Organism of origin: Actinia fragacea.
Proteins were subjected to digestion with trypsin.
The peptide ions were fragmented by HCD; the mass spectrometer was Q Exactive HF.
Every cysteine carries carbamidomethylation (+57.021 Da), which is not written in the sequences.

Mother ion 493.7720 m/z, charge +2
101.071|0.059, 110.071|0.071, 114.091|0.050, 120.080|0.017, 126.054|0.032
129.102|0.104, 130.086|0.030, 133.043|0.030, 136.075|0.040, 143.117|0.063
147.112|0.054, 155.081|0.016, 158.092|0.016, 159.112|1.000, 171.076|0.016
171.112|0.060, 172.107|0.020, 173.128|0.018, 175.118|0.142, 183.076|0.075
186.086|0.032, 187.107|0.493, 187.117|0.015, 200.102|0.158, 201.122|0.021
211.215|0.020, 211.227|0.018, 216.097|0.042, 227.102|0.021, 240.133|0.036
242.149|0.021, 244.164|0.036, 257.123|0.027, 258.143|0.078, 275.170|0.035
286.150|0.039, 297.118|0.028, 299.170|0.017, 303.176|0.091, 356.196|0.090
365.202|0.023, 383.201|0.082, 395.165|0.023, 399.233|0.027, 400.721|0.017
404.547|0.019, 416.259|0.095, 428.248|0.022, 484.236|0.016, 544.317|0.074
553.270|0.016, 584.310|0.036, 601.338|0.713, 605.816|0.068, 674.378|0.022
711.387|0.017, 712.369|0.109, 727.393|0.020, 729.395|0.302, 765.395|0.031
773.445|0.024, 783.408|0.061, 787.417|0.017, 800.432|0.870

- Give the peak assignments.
  175.118,y1
303.176,y2
416.259,y3
544.317,y4
601.338,y5
729.395,y6
365.202,y6²⁺
800.432,y7
400.721,y7²⁺
187.107,b2
258.143,b3
158.092,y1-NH3
286.150,y2-NH3
399.233,y3-NH3
584.310,y5-NH3
712.369,y6-NH3
783.408,y7-NH3
240.133,b3-H2O
553.270,b6-H2O
159.112,a2
143.117,VA-CO internal
171.112,VA internal
172.107,AQ-CO internal
186.086,QG internal
200.102,AQ internal
242.149,QI internal
257.123,AQG internal
299.170,VAQ internal
101.071,imm Q

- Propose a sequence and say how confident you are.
  SVAQGQIQR
How sure: 99%

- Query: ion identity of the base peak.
  The ion a2 accounts for m/z 159.112: the first 2 residues (SV), charge 1+, minus CO.

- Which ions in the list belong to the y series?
  y1, y2, y3, y4, y5, y6 and y7.

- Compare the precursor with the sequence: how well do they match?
  Expected m/z 493.7725; deviation -1.1 ppm.